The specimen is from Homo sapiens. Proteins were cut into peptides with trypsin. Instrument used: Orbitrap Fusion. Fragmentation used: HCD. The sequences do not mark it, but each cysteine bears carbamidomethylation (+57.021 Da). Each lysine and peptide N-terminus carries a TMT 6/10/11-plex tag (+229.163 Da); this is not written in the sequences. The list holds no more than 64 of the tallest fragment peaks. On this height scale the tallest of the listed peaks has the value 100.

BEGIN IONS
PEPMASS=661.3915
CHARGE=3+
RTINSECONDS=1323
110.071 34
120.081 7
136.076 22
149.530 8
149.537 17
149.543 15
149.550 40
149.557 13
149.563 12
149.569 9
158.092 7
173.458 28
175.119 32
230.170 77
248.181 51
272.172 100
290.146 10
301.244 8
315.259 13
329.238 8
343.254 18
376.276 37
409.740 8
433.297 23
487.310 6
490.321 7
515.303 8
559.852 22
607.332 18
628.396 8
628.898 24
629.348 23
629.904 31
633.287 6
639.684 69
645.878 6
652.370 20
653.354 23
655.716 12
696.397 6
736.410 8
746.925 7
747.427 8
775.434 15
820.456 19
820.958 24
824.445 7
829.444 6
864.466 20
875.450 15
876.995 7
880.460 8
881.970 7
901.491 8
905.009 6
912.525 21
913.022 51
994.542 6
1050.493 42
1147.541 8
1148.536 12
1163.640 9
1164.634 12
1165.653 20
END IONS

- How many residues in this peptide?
  12 residues in total.

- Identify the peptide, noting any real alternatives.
  1. IFTTGDVNKDGK - very high

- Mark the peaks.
  376.28 y1
433.30 y2
559.85 y6++
645.88 y8++
696.40 y9++
746.93 y10++
820.46 y11++
343.25 b1
490.32 b2
864.47 b6
775.43 b10++
315.26 a1
655.72 p-NH3+++
120.08 imm(F)
230.17 tag ion
747.43 y10++ isotope
820.96 y11++ isotope

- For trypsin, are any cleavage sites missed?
  missed=1; after K9.

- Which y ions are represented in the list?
  y1, y2, y6, y8, y9, y10 and y11.

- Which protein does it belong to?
  Mitochondrial adenyl nucleotide antiporter SLC25A24 (SLC25A24, Q6NUK1), residues 63 to 74.

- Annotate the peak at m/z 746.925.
  m/z 746.925 represents y10++, namely the last 10 residues (TTGDVNKDGK), charge 2+.